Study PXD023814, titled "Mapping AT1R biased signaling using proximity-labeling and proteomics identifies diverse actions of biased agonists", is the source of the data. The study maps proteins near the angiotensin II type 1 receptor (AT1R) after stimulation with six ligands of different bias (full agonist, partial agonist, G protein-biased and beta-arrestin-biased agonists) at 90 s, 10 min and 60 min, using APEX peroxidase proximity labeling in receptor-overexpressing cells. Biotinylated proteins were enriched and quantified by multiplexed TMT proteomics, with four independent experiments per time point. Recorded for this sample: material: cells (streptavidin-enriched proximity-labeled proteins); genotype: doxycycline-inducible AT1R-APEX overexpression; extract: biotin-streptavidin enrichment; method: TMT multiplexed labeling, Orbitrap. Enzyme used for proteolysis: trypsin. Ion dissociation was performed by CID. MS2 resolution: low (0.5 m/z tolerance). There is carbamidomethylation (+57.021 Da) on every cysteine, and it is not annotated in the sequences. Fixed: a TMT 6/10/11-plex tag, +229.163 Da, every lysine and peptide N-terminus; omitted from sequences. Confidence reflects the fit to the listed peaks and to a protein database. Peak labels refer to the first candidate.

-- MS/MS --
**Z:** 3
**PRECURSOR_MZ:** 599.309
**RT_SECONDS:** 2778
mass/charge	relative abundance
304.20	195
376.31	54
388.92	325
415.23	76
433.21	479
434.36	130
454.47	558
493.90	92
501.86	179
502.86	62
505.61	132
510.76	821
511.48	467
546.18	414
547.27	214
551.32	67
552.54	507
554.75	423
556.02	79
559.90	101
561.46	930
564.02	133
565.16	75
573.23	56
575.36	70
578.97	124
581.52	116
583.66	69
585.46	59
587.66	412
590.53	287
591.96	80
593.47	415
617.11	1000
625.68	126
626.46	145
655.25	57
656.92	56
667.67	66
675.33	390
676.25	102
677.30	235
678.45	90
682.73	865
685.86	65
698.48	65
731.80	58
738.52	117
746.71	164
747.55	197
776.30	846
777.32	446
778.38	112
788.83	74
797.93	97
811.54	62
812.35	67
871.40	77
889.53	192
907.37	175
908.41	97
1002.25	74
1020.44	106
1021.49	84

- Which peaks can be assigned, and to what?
  304.20 y2 +ER, 433.21 y3 +E, 546.18 y4 +L, 675.33 y5 +E, 388.92 y6²⁺ +T, 889.53 y7 +L, 617.11 y10²⁺ +IVM, 677.30 b4, 907.37 b6 +VM, 454.47 b6²⁺, 561.46 b8²⁺ +LT, 625.68 b9²⁺ +E, 682.73 b10²⁺ +L, 746.71 b11²⁺ +E, 811.54 b12²⁺ +E, 415.23 y3-H2O, 871.40 y7-H2O, 551.32 y9-H2O²⁺, 552.54 b8-H2O²⁺, 501.86 b7-H2O²⁺ or y8-H2O²⁺, 510.76 y8²⁺ or b7²⁺, 776.30 y6 or b5, 1020.44 y8 or b7, 593.47 precursor-H2O³⁺, 434.36 y3 13C, 676.25 y5 13C, 678.45 b4 13C, 908.41 b6 13C

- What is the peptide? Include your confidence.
  SCSIVMLTELEER (0.99)

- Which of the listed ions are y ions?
  y2, y3, y4, y5, y6, y7 and y10.

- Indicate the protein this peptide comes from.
  Receptor-type tyrosine-protein phosphatase alpha (PTPRA, P18433), residues 626 to 638.